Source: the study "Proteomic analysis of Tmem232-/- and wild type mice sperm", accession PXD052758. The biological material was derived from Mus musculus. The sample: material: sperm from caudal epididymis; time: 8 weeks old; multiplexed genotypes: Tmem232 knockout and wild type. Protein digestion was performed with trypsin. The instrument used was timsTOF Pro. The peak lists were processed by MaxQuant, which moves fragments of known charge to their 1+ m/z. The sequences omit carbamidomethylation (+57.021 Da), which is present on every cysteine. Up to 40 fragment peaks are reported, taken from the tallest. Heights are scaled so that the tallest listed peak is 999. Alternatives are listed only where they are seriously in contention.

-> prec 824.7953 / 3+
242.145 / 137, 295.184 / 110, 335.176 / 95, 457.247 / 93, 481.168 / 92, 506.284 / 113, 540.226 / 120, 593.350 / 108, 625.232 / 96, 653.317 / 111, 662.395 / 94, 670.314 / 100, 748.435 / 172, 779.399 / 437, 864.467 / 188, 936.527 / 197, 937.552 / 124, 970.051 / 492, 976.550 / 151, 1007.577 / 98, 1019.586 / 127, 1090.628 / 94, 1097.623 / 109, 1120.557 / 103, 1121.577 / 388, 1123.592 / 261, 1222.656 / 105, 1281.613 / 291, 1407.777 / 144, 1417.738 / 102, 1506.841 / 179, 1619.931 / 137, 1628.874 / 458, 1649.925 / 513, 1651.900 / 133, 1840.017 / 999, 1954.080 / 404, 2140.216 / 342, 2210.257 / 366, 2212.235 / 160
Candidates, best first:
- YVATVVGYLVVSRPFLDLAHPR (90%)
Formula: C117H182N30O29 | Mass error: -2.0 ppm | Explained intensity: 31% | Cleavages seen: 9 of 21 | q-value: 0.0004 | Protein's organism: Mus musculus | Measured neutral mass: 2471.364 Da
Labelled peaks: 593.350 y5, 970.051 y17^2, 1019.586 y18^2, 1407.777 b13, 1506.841 y13, 1619.931 y14, 1651.900 b15, 1840.017 y16, 2210.257 y20